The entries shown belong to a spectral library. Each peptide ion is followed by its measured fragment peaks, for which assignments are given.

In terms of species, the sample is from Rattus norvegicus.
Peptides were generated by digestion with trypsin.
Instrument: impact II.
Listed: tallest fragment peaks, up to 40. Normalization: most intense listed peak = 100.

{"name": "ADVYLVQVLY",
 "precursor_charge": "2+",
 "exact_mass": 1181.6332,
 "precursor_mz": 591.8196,
 "ions": [[165.05, 14], [182.08, 26, "y_1"], [187.07, 10, "b_2"], [189.12, 11], [200.14, 27], [211.10, 10], [213.16, 11], [228.13, 45], [249.16, 28], [258.14, 11, "a_3"], [263.14, 38], [277.16, 15, "y_2-H2O"], [286.14, 100, "b_3"], [295.16, 25, "y_2"], [300.15, 12], [323.21, 11], [327.20, 28, "internal VQV"], [341.22, 28, "internal LVQ"], [354.20, 22], [360.16, 10], [376.22, 25, "y_3-H2O"], [378.17, 28, "internal DVY"], [393.25, 11], [399.22, 14], [403.20, 16], [421.21, 19, "a_4"], [449.20, 67, "b_4"], [463.22, 17], [491.25, 16, "internal DVYL"], [504.28, 22, "y_4-H2O"], [534.30, 30], [548.26, 16], [562.29, 88, "b_5"], [585.33, 14], [603.35, 14], [633.36, 11, "a_6"], [661.36, 36, "b_6"], [678.28, 10], [690.34, 10], [789.42, 19, "b_7"]]}
ID confidence: high, 99%

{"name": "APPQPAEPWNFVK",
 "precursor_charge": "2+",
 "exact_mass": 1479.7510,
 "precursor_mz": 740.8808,
 "ions": [[169.10, 7, "b_2"], [196.12, 5], [198.12, 7, "internal PQ-CO"], [226.12, 22, "internal PQ"], [243.11, 6], [246.18, 15, "y_2"], [266.15, 19, "b_3"], [283.18, 8], [295.18, 11], [305.16, 6], [323.17, 23, "internal PPQ"], [344.19, 7], [366.21, 15, "a_4"], [376.19, 6, "b_4-H2O"], [394.21, 15, "b_4"], [395.20, 7, "internal PAEP"], [398.18, 18, "internal PWN"], [474.23, 5, "b_5-NH3"], [517.22, 5], [523.25, 8, "internal PQPAE"], [544.27, 6], [545.26, 5], [562.30, 5, "b_6"], [599.31, 6, "y_10-H2O(2+)"], [620.31, 10], [644.32, 7, "internal PWNFV"], [691.34, 16, "b_7"], [716.42, 8], [773.40, 5, "y_6-NH3"], [790.43, 42, "y_6"], [842.38, 13], [1017.47, 6], [1018.48, 9], [1087.56, 100, "y_9"], [1136.56, 5], [1164.55, 5], [1198.58, 6, "y_10-NH3"], [1295.64, 6, "y_11-NH3"], [1312.67, 75, "y_11"], [1409.72, 29, "y_12"]]}
ID confidence: high, 99%

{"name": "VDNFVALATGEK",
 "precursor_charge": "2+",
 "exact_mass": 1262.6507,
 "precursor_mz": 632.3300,
 "ions": [[185.12, 8], [185.16, 9], [212.11, 20], [215.10, 62], [217.14, 9], [248.16, 40], [302.15, 10], [329.14, 42, "b_3"], [329.18, 10], [333.18, 17, "y_3"], [357.20, 8], [361.25, 8], [377.14, 10, "internal DNF"], [384.19, 14], [413.18, 11], [431.20, 18], [434.22, 25, "y_4"], [448.22, 10], [459.18, 8, "b_4-NH3"], [477.20, 10], [505.26, 37, "y_5"], [509.22, 9], [529.27, 9], [547.32, 10], [560.28, 13], [599.32, 9], [618.35, 10, "y_6"], [619.35, 15], [689.38, 100, "y_7"], [708.40, 22], [758.33, 12], [788.45, 32, "y_8"], [798.44, 8], [819.42, 8], [834.47, 23], [906.39, 9], [908.48, 24], [933.52, 53], [1022.52, 25], [1164.59, 12, "y_11"]]}
ID confidence: high, 99%